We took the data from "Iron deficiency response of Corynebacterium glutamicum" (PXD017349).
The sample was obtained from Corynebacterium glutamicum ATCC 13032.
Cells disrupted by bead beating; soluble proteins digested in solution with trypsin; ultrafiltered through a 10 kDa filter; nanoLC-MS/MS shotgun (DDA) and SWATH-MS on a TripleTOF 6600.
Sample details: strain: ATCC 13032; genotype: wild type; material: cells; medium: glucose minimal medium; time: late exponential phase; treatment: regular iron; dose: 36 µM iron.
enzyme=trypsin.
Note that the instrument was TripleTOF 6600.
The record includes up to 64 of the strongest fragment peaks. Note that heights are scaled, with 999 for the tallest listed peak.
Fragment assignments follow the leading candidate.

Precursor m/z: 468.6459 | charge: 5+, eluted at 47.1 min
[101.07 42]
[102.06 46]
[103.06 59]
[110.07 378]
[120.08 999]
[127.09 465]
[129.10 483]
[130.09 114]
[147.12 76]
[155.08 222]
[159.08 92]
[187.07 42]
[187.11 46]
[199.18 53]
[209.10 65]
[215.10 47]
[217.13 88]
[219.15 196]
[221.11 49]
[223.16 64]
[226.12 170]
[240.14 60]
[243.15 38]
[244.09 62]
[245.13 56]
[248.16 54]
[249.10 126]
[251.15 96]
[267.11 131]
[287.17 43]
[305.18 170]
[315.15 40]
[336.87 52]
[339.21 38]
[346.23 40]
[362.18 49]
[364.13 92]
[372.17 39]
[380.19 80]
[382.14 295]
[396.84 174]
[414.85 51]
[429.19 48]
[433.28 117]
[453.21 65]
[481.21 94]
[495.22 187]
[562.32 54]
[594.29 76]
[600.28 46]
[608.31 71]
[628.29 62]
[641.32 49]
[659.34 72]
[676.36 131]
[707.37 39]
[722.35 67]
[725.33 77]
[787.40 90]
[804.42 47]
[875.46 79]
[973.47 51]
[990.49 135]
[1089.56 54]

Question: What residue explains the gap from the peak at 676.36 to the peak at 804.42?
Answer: The separation is 128.06, consistent with glutamine (Q) at residue mass 128.06.

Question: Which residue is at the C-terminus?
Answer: Lysine, K.

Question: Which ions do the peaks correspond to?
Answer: 120.08 [imm(F)], 129.10 [y1-H2O], 127.09 [a2], 110.07 [imm(H)], 382.14 [internal DEH], 155.08 [b2], 495.22 [internal DEHL], 305.18 [y3], 990.49 [y9], 267.11 [internal EH], 676.36 [y6], 249.10 [internal EH-H2O], 433.28 [y4], 130.09 [y1-NH3], 251.15 [internal HL], 481.21 [internal VDEH], 159.08 [internal GT], 364.13 [internal DEH-H2O], 787.40 [y7-NH3], 217.13 [internal PF-CO], 380.19 [internal EHL], 875.46 [y8], 725.33 [internal PFVDEH], 659.34 [y6-NH3], 223.16 [internal HL-CO], 244.09 [internal NE], 245.13 [internal PF], 1089.56 [y10], 248.16 [y2], 562.32 [y5], 973.47 [y9-NH3], 362.18 [internal EHL-H2O], 804.42 [y7], 215.10 [internal VD], 187.11 [internal VD-CO], 102.06 [imm(E)], 287.17 [y3-H2O], 187.07 [internal DA], 101.07 [imm(Q)], 243.15 [internal NK]

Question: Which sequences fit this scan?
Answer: GPFVDEHLLNKVDAQNEKGTK (99%)